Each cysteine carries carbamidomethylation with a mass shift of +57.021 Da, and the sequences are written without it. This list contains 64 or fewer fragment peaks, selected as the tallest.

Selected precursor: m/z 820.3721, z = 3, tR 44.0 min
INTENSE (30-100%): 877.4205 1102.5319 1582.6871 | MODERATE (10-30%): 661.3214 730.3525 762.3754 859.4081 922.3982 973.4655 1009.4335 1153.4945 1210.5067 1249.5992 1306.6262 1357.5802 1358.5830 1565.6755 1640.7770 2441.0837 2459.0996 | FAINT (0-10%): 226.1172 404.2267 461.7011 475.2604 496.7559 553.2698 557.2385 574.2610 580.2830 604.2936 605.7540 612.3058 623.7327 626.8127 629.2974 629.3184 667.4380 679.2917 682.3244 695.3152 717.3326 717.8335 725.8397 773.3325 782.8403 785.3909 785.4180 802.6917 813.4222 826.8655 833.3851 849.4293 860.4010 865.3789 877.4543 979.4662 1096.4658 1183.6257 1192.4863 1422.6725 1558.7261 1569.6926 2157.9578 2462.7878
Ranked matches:
1) M[+15.9949]RPVETFPQFGGSSCTGEATQR (confidence 99%)
Modified residues: oxidation on M1; Chemical formula: C102H159N31O36S2; Monoisotopic mass: 2458.1005 Da; Precursor error: -2.5 ppm; Backbone bonds with an ion: 12 of 21; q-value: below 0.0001; Source protein: Complement component C7 (c7b, A0A6P6M1N7); Order taken from the database: M1-T6, P8-Q9, G17-E18, T20-R22
Fragment annotation: y3 (404.23) | y4 (475.26) | y6 (661.32) | y7 (762.38) | y8 (922.40) | y8++ (461.70) | y9 (1009.43) | y10 (1096.47) | y11 (1153.49) | y12 (1210.51) | y12++ (605.75) | y13 (1357.58) | y13++ (679.29) | y15 (1582.69) | y16++ (865.38) | b6 (730.35) | b7 (877.42) | b9 (1102.53) | b10 (1249.60) | b11 (1306.63) | b12++ (682.32) | b13++ (725.84) | y12-H2O (1192.49) | y15-H2O++ (782.84) | b7-CH4SO (813.42) | b7-H2O (859.41) | b7-NH3 (860.40) | b13-NH3++ (717.33) | a7 (849.43) | parent (2459.10) | int(PQ) (226.12) | int(PQFGGS) (574.26) | b13-NH3++ isotope (717.83) | y13 isotope (1358.58)

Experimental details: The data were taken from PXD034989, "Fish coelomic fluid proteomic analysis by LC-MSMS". Enzyme: trypsin. MS instrument: timsTOF Pro.